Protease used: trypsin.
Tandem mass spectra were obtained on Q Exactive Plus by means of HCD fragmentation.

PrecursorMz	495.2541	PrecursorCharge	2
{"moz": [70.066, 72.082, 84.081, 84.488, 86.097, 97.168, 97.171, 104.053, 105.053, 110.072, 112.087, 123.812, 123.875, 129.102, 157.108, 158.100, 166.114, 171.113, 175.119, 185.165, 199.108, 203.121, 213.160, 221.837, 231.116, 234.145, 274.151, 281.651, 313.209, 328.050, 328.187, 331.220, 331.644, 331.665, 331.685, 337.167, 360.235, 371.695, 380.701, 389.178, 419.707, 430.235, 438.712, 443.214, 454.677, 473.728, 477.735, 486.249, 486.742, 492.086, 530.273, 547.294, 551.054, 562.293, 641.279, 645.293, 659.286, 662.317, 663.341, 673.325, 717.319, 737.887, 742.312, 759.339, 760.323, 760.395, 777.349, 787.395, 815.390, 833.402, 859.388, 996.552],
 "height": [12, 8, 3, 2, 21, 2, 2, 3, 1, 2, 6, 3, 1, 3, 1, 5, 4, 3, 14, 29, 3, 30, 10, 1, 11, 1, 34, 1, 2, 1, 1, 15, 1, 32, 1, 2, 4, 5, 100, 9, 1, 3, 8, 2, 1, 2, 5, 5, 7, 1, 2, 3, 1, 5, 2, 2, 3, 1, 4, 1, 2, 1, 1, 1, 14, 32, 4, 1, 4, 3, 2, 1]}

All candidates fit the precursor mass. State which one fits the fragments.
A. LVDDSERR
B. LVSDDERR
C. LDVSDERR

A. Matched fragment ions of the b and y series: 14 for A, 8 for B and 8 for C.

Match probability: 99%
Peaks accounted for: 72.082 = immonium V, 86.097 = immonium L/I, 112.087 = immonium R-NH3, 157.108 = y1-H2O, 175.119 = y1, 185.165 = a2, 213.160 = b2, 274.151 = y4++, 313.209 = y2-H2O, 328.187 = b3, 331.220 = y2, 331.665 = y5++, 389.178 = y6++, 438.712 = y7++, 443.214 = b4, 486.249 = precursor-H2O++, 486.742 = precursor-NH3++, 530.273 = y4-NH3, 547.294 = y4, 641.279 = b6-H2O, 645.293 = y5-NH3, 659.286 = b6, 662.317 = y5, 759.339 = y6-H2O, 760.323 = y6-NH3, 777.349 = y6, 787.395 = a7, 815.390 = b7, 859.388 = y7-NH3